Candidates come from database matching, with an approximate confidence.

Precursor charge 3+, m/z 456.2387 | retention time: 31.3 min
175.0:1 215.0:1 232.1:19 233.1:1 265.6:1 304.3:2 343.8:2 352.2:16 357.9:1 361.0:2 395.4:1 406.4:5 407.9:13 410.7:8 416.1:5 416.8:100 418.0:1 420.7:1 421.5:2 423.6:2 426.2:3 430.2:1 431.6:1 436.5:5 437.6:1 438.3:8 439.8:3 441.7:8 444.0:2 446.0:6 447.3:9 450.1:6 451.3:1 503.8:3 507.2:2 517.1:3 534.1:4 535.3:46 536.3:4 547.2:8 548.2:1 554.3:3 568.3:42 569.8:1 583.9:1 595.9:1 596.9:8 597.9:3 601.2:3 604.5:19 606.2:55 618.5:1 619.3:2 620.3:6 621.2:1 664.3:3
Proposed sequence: (tmtpro)-TEERWEGR, 0.99
Theoretical neutral mass: 1365.6962 Da
Mass error: -1.4 ppm
Cleavages seen: 6 of 7
Protein's organism: Homo sapiens
Order not shown by the fragments: T1-E2
Peaks accounted for: 232.1: y_2; 352.2: y_5(2+); 407.9: y_6-H2O(2+); 410.7: b_4(2+); 416.8: y_6(2+); 503.8: b_5(2+); 507.2: a_2; 535.3: b_2; 536.3: b_2 iso1; 547.2: y_4; 548.2: y_4 iso1; 568.3: b_6(2+); 596.9: b_7(2+); 664.3: b_3

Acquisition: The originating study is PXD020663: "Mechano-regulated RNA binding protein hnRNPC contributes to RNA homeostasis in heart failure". Species of origin: Homo sapiens. FASP tryptic digestion, TMTpro 16-plex or TMT 10-plex labelling, basic reversed-phase prefractionation into 10 concatenated fractions, nanoLC on C18 Orbitrap Fusion Lumos, data-dependent SPS-MS3 reporter quantitation. Enzyme: trypsin. Spectra were recorded on Orbitrap Fusion Lumos using CID fragmentation. Fragment tolerance: 0.5 m/z.